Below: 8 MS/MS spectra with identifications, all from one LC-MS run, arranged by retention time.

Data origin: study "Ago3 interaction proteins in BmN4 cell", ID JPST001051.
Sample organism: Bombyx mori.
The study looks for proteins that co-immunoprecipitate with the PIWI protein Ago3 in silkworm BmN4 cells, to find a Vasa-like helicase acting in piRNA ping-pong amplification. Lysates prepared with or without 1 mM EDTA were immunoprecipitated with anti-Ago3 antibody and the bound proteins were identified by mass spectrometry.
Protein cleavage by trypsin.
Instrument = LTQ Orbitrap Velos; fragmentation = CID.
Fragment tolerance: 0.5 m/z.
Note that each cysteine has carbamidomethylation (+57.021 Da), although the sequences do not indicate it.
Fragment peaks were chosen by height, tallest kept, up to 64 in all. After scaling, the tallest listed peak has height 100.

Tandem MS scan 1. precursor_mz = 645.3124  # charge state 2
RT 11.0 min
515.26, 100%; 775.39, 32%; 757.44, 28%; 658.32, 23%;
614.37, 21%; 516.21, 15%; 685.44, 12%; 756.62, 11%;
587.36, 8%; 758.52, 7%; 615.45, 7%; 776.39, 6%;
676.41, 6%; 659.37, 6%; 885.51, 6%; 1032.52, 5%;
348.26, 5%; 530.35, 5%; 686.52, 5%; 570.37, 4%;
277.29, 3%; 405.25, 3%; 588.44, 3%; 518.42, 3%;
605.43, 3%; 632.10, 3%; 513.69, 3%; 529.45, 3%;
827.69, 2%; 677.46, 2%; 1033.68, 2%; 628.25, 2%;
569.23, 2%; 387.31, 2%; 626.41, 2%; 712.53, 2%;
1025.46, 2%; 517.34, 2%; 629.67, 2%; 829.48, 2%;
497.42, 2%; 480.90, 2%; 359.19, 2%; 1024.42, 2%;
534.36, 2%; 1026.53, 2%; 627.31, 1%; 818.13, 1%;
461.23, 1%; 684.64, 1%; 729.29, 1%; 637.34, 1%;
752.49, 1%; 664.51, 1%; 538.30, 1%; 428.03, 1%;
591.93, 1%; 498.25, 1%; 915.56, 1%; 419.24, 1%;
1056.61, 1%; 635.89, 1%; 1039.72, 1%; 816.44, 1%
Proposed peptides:
- EQFEAAVPNER - 0.99
Bond coverage: 6 of 10 | Precursor neutral mass: 1288.610 Da
Peak identities: 387.31 -> b3-H2O | 405.25 -> b3 | 515.26 -> y4 | 587.36 -> b5-H2O | 605.43 -> b5 | 614.37 -> y5 | 615.45 -> y5 isotope | 658.32 -> b6-H2O | 676.41 -> b6 | 677.46 -> b6 isotope | 685.44 -> y6 | 686.52 -> y6 isotope | 756.62 -> y7 | 757.44 -> b7-H2O | 775.39 -> b7 | 776.39 -> b7 isotope | 885.51 -> y8 | 1032.52 -> y9 | 1033.68 -> y9 isotope

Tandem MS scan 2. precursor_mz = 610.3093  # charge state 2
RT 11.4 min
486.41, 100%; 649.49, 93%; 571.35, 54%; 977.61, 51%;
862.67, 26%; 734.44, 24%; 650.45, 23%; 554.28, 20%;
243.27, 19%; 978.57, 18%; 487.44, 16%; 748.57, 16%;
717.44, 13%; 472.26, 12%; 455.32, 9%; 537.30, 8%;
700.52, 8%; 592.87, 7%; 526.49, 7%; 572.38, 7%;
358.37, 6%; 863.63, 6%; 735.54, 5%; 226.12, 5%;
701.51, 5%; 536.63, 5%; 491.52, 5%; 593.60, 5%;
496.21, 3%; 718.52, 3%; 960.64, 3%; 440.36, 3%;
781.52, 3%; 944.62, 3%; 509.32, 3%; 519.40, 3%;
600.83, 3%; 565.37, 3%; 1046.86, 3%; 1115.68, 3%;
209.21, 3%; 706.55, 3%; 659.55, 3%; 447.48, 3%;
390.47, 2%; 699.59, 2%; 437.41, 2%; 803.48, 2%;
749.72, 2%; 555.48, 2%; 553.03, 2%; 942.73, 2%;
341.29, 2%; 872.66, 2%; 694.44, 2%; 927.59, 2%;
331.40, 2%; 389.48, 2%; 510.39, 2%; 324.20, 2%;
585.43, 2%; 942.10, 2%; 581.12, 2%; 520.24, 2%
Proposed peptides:
- NQDNVYPLTR - 0.99
Bond coverage: 7 of 9 | Precursor neutral mass: 1218.604 Da
Peak identities: 226.12 -> b2-NH3 | 243.27 -> b2 | 341.29 -> b3-NH3 | 358.37 -> b3 | 389.48 -> y3 | 455.32 -> b4-NH3 | 472.26 -> b4 | 486.41 -> y4 | 487.44 -> y4 isotope | 554.28 -> b5-NH3 | 555.48 -> b5-NH3 isotope | 571.35 -> b5 | 572.38 -> b5 isotope | 649.49 -> y5 | 650.45 -> y5 isotope | 717.44 -> b6-NH3 | 718.52 -> b6-NH3 isotope | 734.44 -> b6 | 735.54 -> b6 isotope | 748.57 -> y6 | 749.72 -> y6 isotope | 803.48 -> a7 | 862.67 -> y7 | 863.63 -> y7 isotope | 927.59 -> b8-NH3 | 944.62 -> b8 | 960.64 -> y8-NH3 | 977.61 -> y8 | 978.57 -> y8 isotope

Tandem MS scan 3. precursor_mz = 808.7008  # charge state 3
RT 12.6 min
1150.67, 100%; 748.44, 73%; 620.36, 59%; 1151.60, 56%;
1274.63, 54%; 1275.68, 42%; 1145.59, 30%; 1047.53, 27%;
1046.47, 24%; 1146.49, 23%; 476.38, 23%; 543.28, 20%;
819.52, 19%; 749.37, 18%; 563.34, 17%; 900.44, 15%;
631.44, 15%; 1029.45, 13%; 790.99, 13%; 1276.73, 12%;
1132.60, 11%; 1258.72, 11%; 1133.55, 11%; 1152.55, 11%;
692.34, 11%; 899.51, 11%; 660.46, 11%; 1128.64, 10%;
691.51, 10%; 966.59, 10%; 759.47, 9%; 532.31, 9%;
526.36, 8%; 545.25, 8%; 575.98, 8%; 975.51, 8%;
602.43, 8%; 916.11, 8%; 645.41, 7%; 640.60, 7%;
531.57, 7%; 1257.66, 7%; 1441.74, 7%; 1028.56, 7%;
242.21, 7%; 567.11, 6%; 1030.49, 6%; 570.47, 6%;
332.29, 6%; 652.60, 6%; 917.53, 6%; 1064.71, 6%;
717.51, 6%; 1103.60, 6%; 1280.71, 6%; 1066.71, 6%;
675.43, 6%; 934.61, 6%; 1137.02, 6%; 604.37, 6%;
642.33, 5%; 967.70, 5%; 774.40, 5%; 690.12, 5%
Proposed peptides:
- NNANETDSAEVEPSFAGAGSESLK - 0.99
Bond coverage: 13 of 23 | Precursor neutral mass: 2423.081 Da
Peak identities: 242.21 -> y2-H2O | 476.38 -> y4 | 543.28 -> b5 | 563.34 -> y5 | 575.98 -> y12 2+ | 602.43 -> y6-H2O | 620.36 -> y6 | 631.44 -> y13-H2O 2+ | 640.60 -> y13 2+ | 690.12 -> y14 2+ | 691.51 -> y7 | 748.44 -> y8 | 749.37 -> y8 isotope | 759.47 -> b7 | 819.52 -> y9 | 899.51 -> b9-H2O | 900.44 -> b9-NH3 | 917.53 -> b9 | 966.59 -> y10 | 967.70 -> y10 isotope | 1028.56 -> b10-H2O | 1029.45 -> b10-NH3 | 1046.47 -> b10 | 1132.60 -> y12-H2O | 1145.59 -> b11 | 1146.49 -> b11 isotope | 1150.67 -> y12 | 1151.60 -> y12 isotope | 1257.66 -> b12-NH3 | 1274.63 -> b12 | 1275.68 -> b12 isotope | 1441.74 -> b14-NH3

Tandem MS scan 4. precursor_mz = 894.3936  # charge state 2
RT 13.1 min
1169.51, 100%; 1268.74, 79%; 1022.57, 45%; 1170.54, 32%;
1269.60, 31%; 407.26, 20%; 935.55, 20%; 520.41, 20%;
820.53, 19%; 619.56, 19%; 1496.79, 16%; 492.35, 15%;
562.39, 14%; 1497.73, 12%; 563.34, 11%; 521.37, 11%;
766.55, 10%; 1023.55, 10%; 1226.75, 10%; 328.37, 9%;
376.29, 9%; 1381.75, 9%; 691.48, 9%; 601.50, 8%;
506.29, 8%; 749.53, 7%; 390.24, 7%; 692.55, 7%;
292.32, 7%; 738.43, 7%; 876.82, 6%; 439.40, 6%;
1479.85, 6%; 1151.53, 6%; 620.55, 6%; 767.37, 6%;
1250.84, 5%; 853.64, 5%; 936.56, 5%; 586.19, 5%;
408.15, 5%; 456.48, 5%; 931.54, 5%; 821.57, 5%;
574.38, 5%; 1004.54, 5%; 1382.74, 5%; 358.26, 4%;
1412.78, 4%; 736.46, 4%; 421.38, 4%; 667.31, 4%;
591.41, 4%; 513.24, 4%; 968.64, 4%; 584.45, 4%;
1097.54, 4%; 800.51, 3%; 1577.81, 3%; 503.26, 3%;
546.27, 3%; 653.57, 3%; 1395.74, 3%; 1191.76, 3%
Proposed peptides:
- YQDIVFSDEEGEGSGR - 0.99
Bond coverage: 10 of 15 | Precursor neutral mass: 1786.773 Da
Peak identities: 292.32 -> b2 | 358.26 -> y4-H2O | 376.29 -> y4 | 390.24 -> b3-NH3 | 407.26 -> b3 | 408.15 -> b3 isotope | 492.35 -> a4 | 520.41 -> b4 | 562.39 -> y6 | 591.41 -> a5 | 601.50 -> b5-H2O | 619.56 -> b5 | 620.55 -> b5 isotope | 691.48 -> y7 | 749.53 -> b6-NH3 | 766.55 -> b6 | 767.37 -> b6 isotope | 820.53 -> y8 | 821.57 -> y8 isotope | 853.64 -> b7 | 935.55 -> y9 | 936.56 -> y9 isotope | 968.64 -> b8 | 1004.54 -> y10-H2O | 1022.57 -> y10 | 1023.55 -> y10 isotope | 1097.54 -> b9 | 1151.53 -> y11-H2O | 1169.51 -> y11 | 1170.54 -> y11 isotope | 1226.75 -> b10 | 1268.74 -> y12 | 1269.60 -> y12 isotope | 1381.75 -> y13 | 1382.74 -> y13 isotope | 1395.74 -> b12-NH3 | 1412.78 -> b12 | 1479.85 -> y14-NH3 | 1496.79 -> y14 | 1497.73 -> y14 isotope

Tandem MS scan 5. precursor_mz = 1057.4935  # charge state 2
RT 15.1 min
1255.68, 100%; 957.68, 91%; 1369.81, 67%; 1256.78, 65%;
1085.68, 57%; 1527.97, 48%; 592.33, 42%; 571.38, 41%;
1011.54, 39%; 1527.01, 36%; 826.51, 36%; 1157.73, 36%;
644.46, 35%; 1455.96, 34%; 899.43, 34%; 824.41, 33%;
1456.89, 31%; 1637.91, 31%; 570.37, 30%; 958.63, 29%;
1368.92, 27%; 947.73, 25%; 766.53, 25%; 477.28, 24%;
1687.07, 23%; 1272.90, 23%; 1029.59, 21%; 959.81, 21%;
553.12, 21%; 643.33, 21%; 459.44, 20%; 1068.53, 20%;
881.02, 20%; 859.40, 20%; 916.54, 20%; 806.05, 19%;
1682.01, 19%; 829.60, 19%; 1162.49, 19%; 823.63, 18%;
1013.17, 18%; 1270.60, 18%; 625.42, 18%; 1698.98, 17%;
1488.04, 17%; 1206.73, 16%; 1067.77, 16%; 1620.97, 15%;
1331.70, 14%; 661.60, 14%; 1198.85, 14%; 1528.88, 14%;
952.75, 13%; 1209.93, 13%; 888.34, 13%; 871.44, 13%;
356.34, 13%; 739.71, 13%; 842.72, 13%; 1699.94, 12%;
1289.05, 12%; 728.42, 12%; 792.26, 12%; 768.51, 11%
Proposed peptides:
- QSAEGDASLGLQMSFDTTQK - 0.99
Bond coverage: 12 of 19 | Precursor neutral mass: 2112.972 Da
Peak identities: 459.44 -> y4-H2O | 477.28 -> y4 | 570.37 -> b6-H2O | 571.38 -> b6-NH3 | 592.33 -> y5 | 728.42 -> b8-H2O | 739.71 -> y6 | 826.51 -> y7 | 859.40 -> b9 | 916.54 -> b10 | 957.68 -> y8 | 958.63 -> y8 isotope | 1029.59 -> b11 | 1085.68 -> y9 | 1157.73 -> b12 | 1198.85 -> y10 | 1255.68 -> y11 | 1256.78 -> y11 isotope | 1270.60 -> b13-H2O | 1368.92 -> y12 | 1455.96 -> y13 | 1456.89 -> y13 isotope | 1527.01 -> y14 | 1620.97 -> b16-NH3 | 1637.91 -> b16 | 1682.01 -> y16-NH3 | 1698.98 -> y16 | 1699.94 -> y16 isotope

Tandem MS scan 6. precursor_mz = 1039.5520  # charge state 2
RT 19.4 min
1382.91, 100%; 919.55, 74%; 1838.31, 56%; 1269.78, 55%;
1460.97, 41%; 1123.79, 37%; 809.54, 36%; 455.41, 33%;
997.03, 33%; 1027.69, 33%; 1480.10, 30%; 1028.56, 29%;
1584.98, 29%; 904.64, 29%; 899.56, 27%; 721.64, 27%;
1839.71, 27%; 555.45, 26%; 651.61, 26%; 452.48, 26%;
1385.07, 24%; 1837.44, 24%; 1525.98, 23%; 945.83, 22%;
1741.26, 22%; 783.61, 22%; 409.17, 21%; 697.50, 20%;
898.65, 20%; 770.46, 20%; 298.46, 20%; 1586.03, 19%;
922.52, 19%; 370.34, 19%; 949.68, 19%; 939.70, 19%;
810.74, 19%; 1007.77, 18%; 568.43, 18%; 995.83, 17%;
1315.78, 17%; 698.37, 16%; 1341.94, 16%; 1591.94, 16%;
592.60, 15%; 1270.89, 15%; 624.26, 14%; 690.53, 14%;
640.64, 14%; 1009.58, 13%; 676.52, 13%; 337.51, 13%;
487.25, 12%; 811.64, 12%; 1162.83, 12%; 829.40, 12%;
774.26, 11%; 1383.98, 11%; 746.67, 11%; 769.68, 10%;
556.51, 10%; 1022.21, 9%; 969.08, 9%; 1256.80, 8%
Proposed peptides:
- KLPGVSNIELEELTCTFK - 0.90
Bond coverage: 6 of 17 | Precursor neutral mass: 2077.089 Da
Peak identities: 555.45 -> y4 | 556.51 -> y4 isotope | 769.68 -> y6 | 809.54 -> b8 | 898.65 -> y7 | 1009.58 -> y8-H2O | 1027.69 -> y8 | 1123.79 -> y9-NH3 | 1162.83 -> b11-H2O | 1269.78 -> y10 | 1270.89 -> y10 isotope | 1382.91 -> y11 | 1383.98 -> y11 isotope

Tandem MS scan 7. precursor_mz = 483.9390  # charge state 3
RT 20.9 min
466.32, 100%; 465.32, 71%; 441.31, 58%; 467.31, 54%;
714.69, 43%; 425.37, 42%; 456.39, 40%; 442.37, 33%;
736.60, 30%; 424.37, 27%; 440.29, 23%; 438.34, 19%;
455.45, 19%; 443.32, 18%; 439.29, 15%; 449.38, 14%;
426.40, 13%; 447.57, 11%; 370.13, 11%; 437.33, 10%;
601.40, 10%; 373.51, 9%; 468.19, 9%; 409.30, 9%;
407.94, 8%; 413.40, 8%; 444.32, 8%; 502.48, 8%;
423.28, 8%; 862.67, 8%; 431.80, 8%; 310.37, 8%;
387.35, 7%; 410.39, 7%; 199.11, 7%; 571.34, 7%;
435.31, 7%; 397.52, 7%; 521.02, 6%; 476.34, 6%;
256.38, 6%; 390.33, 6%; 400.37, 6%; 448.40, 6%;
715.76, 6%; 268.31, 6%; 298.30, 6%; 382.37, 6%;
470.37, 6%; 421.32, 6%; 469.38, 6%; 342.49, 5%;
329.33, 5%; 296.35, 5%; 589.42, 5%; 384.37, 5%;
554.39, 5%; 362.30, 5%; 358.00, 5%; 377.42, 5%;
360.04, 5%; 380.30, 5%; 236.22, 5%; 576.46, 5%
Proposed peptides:
- RDTESFIDLIIK - 0.85
Bond coverage: 5 of 11 | Precursor neutral mass: 1448.795 Da
Peak identities: 358.00 -> y6 2+ | 373.51 -> y3 | 425.37 -> b7 2+ | 502.48 -> b4 | 589.42 -> b5 | 601.40 -> y5 | 714.69 -> y6 | 715.76 -> y6 isotope | 736.60 -> b6

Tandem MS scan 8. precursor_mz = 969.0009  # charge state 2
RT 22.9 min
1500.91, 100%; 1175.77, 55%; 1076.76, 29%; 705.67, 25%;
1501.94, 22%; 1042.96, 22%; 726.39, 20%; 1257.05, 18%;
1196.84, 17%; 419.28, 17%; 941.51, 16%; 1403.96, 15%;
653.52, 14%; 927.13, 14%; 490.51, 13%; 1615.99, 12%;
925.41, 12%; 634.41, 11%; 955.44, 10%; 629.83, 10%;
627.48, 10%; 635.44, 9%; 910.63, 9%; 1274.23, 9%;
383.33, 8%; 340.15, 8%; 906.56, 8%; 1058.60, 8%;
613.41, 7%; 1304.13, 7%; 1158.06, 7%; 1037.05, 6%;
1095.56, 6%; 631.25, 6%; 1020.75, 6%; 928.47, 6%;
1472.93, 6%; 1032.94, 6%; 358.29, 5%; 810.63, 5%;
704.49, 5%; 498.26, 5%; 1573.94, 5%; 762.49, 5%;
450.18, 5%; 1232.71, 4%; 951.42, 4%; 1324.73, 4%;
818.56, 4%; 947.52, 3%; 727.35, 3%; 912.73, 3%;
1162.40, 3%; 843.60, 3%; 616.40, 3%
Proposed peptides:
- FTSTPEVVEELATWSLK - 0.99
Bond coverage: 8 of 16 | Precursor neutral mass: 1935.987 Da
Peak identities: 419.28 -> b4-H2O | 616.40 -> y5-H2O | 634.41 -> y5 | 705.67 -> y6 | 762.49 -> b7 | 818.56 -> y7 | 843.60 -> b8-H2O | 947.52 -> y8 | 1058.60 -> y9-H2O | 1076.76 -> y9 | 1175.77 -> y10 | 1232.71 -> b11 | 1403.96 -> y12 | 1500.91 -> y13 | 1501.94 -> y13 isotope